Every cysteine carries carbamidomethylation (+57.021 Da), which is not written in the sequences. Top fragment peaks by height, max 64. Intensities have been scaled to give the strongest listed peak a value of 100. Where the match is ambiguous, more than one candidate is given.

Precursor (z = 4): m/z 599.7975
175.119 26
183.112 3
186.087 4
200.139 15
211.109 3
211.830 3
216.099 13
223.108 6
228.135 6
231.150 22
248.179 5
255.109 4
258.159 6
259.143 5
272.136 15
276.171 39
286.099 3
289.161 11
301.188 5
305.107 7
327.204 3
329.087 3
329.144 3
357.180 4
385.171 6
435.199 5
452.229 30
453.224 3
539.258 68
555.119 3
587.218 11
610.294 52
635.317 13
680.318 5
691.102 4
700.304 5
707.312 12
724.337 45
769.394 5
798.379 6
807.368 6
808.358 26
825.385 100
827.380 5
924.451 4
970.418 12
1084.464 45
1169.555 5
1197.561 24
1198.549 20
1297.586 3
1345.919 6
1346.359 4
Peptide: KFPGTEIHYGDNLVTNASYNR
How sure: 0.99
Elemental formula: C106H158N30O34
Monoisotopic mass: 2395.1557 Da
Cleavages seen: 10 of 20
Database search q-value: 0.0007
Source protein: Uncharacterized protein (SMACR_09109, A0A8S8ZIB2)
Protein positions: 50-70
Species: Sordaria macrospora
Fragment assignments:
175.119 26 y1+
183.112 3 ?
186.087 4 internal NA
200.139 15 internal NL-CO
211.109 3 ?
211.830 3 ?
216.099 13 internal TN
223.108 6 ?
228.135 6 internal NL
231.150 22 ?
248.179 5 a2+
255.109 4 ?
258.159 6 b2-H2O+
259.143 5 b2-NH3+
272.136 15 y2-NH3+
276.171 39 b2+
286.099 3 ?
289.161 11 y2+
301.188 5 ?
305.107 7 ?
327.204 3 internal NLV
329.087 3 ?
329.144 3 ?
357.180 4 ?
385.171 6 internal PGTE
435.199 5 y3-NH3+
452.229 30 y3+
453.224 3 ?
539.258 68 y4+
555.119 3 ?
587.218 11 ?
610.294 52 y5+
635.317 13 internal PGTEIH
680.318 5 b12++
691.102 4 ?
700.304 5 ?
707.312 12 y6-NH3+
724.337 45 y6+
769.394 5 ?
798.379 6 ?
807.368 6 y7-H2O+
808.358 26 y7-NH3+
825.385 100 y7+
827.380 5 ?
924.451 4 y8+
970.418 12 ?
1084.464 45 ?
1169.555 5 ?
1197.561 24 ?
1198.549 20 ?
1297.586 3 ?
1345.919 6 ?
1346.359 4 ?

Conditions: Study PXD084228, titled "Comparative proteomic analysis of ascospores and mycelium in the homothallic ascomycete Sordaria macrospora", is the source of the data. This sample is of Sordaria macrospora origin. Sample conditions: genotype: wild type; medium: SWG medium. Peptides were generated by digestion with trypsin. Instrument used: Q Exactive HF. Fragmentation used: HCD.